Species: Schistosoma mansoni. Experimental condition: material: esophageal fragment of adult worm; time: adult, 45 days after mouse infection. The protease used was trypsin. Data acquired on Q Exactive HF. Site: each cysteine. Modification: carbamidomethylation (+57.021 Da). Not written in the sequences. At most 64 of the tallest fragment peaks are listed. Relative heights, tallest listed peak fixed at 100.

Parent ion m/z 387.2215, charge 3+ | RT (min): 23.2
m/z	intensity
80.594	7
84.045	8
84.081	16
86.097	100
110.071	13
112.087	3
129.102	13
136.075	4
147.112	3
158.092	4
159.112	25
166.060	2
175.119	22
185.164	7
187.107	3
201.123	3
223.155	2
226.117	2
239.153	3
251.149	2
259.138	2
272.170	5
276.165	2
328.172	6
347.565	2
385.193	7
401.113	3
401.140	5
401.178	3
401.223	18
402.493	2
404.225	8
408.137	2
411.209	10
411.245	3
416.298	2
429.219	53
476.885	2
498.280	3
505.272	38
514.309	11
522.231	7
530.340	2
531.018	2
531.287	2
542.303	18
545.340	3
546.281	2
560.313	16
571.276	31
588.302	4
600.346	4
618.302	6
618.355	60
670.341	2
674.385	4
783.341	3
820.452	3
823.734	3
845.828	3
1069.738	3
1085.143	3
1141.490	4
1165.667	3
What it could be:
  RGNTIITQTR | 0.99
Modifications: none; Elemental formula: C47H86N18O16; Theoretical neutral mass: 1158.6469 Da; Precursor mass error: -3.7 ppm; Matched intensity: 59%; Cleavages seen: 7 of 9; Protein: DnaJ homolog subfamily B member 9 (G4VEK3); Protein's organism: Schistosoma mansoni; Measured neutral mass: 1158.643 Da
Annotated peaks:
175.119 → y1
276.165 → y2
404.225 → y3
505.272 → y4
618.355 → y5
328.172 → b3
429.219 → b4
542.303 → b5
158.092 → y1-NH3
259.138 → y2-NH3
600.346 → y5-H2O
411.209 → b4-H2O
401.223 → a4
514.309 → a5
84.045 → immonium Q-NH3
86.097 → immonium L/I
112.087 → immonium R-NH3